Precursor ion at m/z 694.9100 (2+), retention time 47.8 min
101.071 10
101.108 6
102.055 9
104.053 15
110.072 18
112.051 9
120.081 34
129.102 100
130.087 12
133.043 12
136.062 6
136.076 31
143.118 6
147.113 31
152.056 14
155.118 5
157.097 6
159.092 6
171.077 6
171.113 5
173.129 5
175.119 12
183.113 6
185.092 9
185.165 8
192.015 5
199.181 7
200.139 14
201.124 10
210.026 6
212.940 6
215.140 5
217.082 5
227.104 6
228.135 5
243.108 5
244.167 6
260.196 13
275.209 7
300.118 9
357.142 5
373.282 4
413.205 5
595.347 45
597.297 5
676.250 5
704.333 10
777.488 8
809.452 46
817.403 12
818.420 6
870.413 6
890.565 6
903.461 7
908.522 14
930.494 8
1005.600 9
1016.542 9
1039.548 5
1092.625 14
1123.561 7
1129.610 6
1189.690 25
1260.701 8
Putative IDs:
1) KAPSDLYQIILK (confidence 99%)
Mods: none; Formula: C65H109N15O18; Theoretical neutral mass: 1387.8075 Da; Precursor error: -1.5 ppm; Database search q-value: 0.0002; Protein's organism: Homo sapiens; Neutral mass: 1387.805 Da
Peak annotations: 101.071 (imm. Q) | 101.108 (a1) | 129.102 (y1-18) | 130.087 (y1-17) | 136.076 (imm. Y) | 147.113 (y1) | 183.113 (b2-17) | 200.139 (b2) | 260.196 (y2) | 300.118 (int(PSD)) | 373.282 (y3) | 413.205 (int(PSDL)) | 595.347 (y10(2+)) | 777.488 (y6) | 890.565 (y7) | 903.461 (b8) | 1005.600 (y8) | 1016.542 (b9) | 1092.625 (y9) | 1129.610 (b10) | 1189.690 (y10) | 1260.701 (y11)

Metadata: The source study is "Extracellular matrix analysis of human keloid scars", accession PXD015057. Source species: Homo sapiens. Recorded for this sample: material: dermis (de-epithelialized skin); extract: 0.5 M sodium chloride (loosely bound ECM fraction). The digesting enzyme was trypsin. Analysis was carried out on Q Exactive.